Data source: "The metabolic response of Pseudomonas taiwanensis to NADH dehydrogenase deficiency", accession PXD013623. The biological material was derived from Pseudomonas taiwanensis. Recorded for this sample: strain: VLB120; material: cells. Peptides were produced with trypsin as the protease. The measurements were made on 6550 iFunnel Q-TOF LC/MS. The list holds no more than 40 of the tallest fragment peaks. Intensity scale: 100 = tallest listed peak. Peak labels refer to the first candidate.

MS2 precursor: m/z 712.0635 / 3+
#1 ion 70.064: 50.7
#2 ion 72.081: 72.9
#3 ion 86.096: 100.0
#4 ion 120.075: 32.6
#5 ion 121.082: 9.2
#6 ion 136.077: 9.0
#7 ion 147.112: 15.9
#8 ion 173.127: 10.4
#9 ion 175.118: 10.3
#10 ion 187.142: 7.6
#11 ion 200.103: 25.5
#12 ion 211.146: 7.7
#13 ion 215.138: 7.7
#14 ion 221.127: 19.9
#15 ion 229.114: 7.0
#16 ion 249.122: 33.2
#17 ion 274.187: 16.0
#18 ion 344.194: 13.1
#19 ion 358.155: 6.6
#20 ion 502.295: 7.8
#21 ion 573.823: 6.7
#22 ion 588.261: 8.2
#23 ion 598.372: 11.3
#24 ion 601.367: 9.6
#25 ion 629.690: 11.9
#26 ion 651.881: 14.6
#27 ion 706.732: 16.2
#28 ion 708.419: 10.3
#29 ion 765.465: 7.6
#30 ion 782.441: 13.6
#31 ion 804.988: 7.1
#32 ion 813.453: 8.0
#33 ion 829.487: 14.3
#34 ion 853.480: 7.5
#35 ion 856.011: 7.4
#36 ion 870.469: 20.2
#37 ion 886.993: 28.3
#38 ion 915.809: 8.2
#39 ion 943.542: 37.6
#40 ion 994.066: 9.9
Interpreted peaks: 86.096 is Imm-L/I, 72.081 is Imm-V, 70.064 is Imm-P, 943.542 is y16^2, 249.122 is b2, 886.993 is y15^2, 221.127 is a2, 147.112 is y1, 651.881 is y11^2, 829.487 is y14^2, 344.194 is b3-18, 708.419 is y12^2, 994.066 is y17^2, 136.077 is Imm-Y, 588.261 is b5-18, 215.138 is int TL, 187.142 is int TL-28, 573.823 is y10^2
First choice: FTLDELLRPLQQTVAYVK - probable, 90%
Mods: none
Formula: C99H160N24O28
Share of listed intensity explained: 64%
Backbone bonds with an ion: 8 of 17
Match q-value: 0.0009
Source protein: NAD(P)H-dependent oxidoreductase (HU747_04155, A0ABR6V2Z2)
Location: 122-139
Taxon: Pseudomonas taiwanensis
Precursor neutral mass: 2133.169 Da